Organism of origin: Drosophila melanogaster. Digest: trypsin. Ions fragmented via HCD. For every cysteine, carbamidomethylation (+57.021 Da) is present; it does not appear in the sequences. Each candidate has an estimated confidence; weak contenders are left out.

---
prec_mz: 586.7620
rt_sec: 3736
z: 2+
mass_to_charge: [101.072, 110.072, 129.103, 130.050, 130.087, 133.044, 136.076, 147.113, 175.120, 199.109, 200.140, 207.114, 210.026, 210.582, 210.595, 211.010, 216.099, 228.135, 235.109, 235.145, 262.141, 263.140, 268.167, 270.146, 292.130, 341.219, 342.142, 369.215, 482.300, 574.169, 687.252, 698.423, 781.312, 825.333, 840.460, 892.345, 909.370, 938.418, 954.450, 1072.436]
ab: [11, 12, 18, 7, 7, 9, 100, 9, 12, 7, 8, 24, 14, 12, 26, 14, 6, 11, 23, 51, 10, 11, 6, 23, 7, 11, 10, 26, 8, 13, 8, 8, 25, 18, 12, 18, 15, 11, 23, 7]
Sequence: YAINTHMHAD
ID confidence: uncertain
Precursor neutral mass: 1171.509 Da
Annotation: 342.142 = y3, 825.333 = y7, 938.418 = y8, 235.109 = b2, 207.114 = a2, 110.072 = immonium H, 136.076 = immonium Y